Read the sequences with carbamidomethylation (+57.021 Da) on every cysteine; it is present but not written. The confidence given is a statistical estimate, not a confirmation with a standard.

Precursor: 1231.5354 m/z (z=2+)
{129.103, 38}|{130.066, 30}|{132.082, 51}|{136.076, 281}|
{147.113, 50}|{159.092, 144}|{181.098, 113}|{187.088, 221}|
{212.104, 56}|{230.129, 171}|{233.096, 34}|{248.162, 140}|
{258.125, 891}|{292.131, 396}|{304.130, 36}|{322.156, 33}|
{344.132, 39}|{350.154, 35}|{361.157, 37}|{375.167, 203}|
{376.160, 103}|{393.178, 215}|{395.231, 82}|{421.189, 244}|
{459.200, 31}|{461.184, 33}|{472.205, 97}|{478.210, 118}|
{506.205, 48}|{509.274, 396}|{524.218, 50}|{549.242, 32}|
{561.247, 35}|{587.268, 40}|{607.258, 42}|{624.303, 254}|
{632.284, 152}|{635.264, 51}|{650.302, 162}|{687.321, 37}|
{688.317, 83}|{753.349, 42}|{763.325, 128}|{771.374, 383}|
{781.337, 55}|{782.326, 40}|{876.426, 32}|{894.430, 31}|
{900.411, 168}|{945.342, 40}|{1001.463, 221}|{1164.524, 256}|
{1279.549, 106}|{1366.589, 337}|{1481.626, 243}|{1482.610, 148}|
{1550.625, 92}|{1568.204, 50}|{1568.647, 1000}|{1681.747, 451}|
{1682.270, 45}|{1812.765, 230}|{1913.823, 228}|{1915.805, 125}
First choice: AWYQTMISDSDYTEFDNFTK
Confidence: very high, 99%
Mods: none
Chemical formula: C111H152N24O38S
Precursor error: +5.8 ppm
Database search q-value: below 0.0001
Neutral mass: 2461.056 Da
Order not shown by the fragments: A1-W2
Fragment assignments: 129.103 (y1-H2O); 136.076 (immonium Y); 147.113 (y1); 159.092 (immonium W); 230.129 (a2); 233.096 (int(TM)); 248.162 (y2); 258.125 (b2); 292.131 (int(YQ)); 322.156 (int(WY-CO)); 350.154 (int(WY)); 361.157 (int(QTM)); 375.167 (int(YQT-H2O)); 393.178 (int(YQT)); 395.231 (y3); 421.189 (b3); 478.210 (int(WYQ)); 509.274 (y4); 524.218 (int(YQTM)); 549.242 (b4); 624.303 (y5); 632.284 (b5-H2O); 650.302 (b5); 763.325 (b6-H2O); 771.374 (y6); 781.337 (b6); 894.430 (b7); 900.411 (y7); 1001.463 (y8); 1164.524 (y9); 1279.549 (y10); 1366.589 (y11); 1481.626 (y12); 1550.625 (y13-H2O); 1568.647 (y13); 1681.747 (y14); 1812.765 (y15); 1913.823 (y16)

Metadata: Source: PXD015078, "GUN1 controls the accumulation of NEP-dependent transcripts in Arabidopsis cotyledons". The sample was prepared from Arabidopsis thaliana. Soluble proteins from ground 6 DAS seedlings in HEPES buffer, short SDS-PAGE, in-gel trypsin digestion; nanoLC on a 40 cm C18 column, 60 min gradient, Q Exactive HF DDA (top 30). The proteins were cleaved with trypsin.